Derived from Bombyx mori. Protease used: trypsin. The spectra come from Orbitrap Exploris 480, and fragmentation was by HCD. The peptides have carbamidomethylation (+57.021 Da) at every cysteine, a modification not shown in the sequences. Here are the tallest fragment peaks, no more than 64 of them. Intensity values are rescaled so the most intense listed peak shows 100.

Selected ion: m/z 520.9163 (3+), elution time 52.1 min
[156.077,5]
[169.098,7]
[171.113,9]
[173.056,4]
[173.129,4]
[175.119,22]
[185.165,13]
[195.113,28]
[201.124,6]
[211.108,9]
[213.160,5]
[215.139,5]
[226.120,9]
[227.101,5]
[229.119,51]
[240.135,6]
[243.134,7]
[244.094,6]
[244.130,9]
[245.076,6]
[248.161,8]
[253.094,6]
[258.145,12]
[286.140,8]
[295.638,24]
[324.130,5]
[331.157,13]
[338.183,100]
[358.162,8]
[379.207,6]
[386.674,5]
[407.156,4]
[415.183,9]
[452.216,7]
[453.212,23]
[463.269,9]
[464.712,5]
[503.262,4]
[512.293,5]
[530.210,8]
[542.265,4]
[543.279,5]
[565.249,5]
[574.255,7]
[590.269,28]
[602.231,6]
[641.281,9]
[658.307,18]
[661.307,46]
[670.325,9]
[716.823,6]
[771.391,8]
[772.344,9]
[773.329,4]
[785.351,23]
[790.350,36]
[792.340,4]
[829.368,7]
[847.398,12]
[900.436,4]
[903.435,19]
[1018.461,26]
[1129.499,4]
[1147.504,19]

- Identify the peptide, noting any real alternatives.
  1. KN[Deamidated]GLEDLEAHDYR	firm, 98%

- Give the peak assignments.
  y1 175.119
y2 338.183
y3 453.212
y4 590.269
y4^2 295.638
y5 661.307
y5^2 331.157
y6 790.350
y7 903.435
y7^2 452.216
y8 1018.461
y9 1147.504
y9^2 574.255
y12^2 716.823
b2 244.130
b5 543.279
b6 658.307
b7 771.391
b8 900.436
y6-18 772.344
y6-17 773.329
y6-18^2 386.674
y9-18 1129.499
y9-18^2 565.249
b2-18 226.120
b2-17 227.101
b6-17 641.281
internal GL 171.113
internal N[Deamidated]G 173.056
internal DL-28 201.124
internal LE-28 215.139
internal DL 229.119
internal LE 243.134
internal ED 245.076
internal HD 253.094
internal N[Deamidated]GL 286.140
internal AHD 324.130
internal LED 358.162
internal N[Deamidated]GLE 415.183

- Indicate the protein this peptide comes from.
  Bleomycin hydrolase (A0A8R2M3A8), residues 356 to 368 (not unique: other genes encoding it, 2).

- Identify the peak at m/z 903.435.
  Peak at m/z 903.435, assigned y7: the last 7 residues (LEAHDYR), charge 1+.

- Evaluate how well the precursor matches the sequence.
  The expected m/z is 520.9145, making the error +3.5 ppm.